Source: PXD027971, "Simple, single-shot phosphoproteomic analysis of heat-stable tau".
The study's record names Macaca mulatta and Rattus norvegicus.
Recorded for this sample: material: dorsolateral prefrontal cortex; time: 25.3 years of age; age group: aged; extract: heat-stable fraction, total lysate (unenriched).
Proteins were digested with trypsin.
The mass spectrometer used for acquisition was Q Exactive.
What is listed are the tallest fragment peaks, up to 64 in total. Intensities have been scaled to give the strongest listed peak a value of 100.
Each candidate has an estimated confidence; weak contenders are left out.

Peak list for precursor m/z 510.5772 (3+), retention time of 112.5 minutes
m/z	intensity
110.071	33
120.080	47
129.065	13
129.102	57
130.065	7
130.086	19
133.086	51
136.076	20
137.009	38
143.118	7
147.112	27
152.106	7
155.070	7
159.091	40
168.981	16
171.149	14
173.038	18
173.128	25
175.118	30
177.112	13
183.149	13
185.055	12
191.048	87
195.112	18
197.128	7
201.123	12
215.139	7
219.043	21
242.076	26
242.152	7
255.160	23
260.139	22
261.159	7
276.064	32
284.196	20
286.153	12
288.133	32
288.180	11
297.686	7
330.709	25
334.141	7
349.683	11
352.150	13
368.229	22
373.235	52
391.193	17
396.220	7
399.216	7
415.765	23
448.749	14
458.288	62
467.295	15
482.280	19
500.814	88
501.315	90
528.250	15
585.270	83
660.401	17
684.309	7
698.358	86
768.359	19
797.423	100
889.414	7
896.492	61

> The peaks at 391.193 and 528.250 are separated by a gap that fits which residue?
Delta = 137.057; match: histidine (H) (residue mass 137.059).

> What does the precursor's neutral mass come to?
Applying (m/z − 1.00728) × 3 yields 1528.710 Da.

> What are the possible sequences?
DCGATWVVLGHSER
Estimated probability: 99%
Also possible: none

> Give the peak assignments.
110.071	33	immonium H
120.080	47	none
129.065	13	none
129.102	57	none
130.065	7	none
130.086	19	none
133.086	51	none
136.076	20	none
137.009	38	none
143.118	7	none
147.112	27	none
152.106	7	none
155.070	7	none
159.091	40	immonium W
168.981	16	none
171.149	14	none
173.038	18	none
173.128	25	none
175.118	30	y1
177.112	13	none
183.149	13	none
185.055	12	none
191.048	87	a2
195.112	18	none
197.128	7	none
201.123	12	none
215.139	7	none
219.043	21	b2
242.076	26	none
242.152	7	none
255.160	23	none
260.139	22	none
261.159	7	none
276.064	32	b3
284.196	20	none
286.153	12	y2-H2O
288.133	32	none
288.180	11	none
297.686	7	none
330.709	25	none
334.141	7	none
349.683	11	y6 2+
352.150	13	none
368.229	22	none
373.235	52	none
391.193	17	y3
396.220	7	none
399.216	7	y7 2+
415.765	23	none
448.749	14	y8 2+
458.288	62	none
467.295	15	none
482.280	19	none
500.814	88	none
501.315	90	none
528.250	15	y4
585.270	83	y5
660.401	17	none
684.309	7	none
698.358	86	y6
768.359	19	none
797.423	100	y7
889.414	7	none
896.492	61	y8

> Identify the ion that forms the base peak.
Ion: y7. m/z: 797.423. Corresponds to the last 7 residues (VLGHSER), charge 1+.

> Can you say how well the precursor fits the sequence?
The expected m/z is 510.5770, making the error +0.3 ppm.